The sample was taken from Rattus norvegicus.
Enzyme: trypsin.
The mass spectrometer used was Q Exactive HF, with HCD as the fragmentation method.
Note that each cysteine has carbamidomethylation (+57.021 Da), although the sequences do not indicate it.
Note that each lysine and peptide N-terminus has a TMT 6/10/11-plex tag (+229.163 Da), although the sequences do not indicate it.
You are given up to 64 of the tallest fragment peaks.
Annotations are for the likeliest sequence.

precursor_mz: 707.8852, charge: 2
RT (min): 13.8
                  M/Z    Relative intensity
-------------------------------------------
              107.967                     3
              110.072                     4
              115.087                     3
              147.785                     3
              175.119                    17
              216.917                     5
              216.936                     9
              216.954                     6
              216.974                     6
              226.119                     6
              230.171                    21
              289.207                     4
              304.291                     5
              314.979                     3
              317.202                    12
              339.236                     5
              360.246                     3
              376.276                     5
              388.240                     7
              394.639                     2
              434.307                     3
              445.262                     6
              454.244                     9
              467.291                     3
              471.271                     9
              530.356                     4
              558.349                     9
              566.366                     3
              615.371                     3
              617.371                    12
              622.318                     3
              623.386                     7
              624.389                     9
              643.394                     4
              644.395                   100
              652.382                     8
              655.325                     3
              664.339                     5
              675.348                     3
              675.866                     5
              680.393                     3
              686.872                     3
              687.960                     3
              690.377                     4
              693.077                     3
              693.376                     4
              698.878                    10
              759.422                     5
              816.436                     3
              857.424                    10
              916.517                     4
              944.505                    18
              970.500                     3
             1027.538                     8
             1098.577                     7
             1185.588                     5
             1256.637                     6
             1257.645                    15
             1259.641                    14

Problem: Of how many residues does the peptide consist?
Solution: Residue count: 13.

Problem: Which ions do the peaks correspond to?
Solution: y1 at 175.119, y4 at 471.271, y9 at 857.424, y10 at 970.500, y11 at 1027.538, y12 at 1098.577, b1 at 317.202, b2 at 388.240, b3 at 445.262, b4 at 558.349, b5 at 615.371, b7 at 759.422, b8 at 816.436, b9 at 944.505, y4-NH3 at 454.244, a1 at 289.207, a2 at 360.246, a4 at 530.356, parent-H2O++ at 698.878, whole tag at 230.171

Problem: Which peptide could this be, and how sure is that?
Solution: SAGLGGSGQPQAR 99%

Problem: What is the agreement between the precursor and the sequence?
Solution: The m/z calculates to 707.8836, so the error is +2.2 ppm.

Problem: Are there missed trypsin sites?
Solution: There are none.

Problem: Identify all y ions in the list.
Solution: y1, y4, y9, y10, y11 and y12.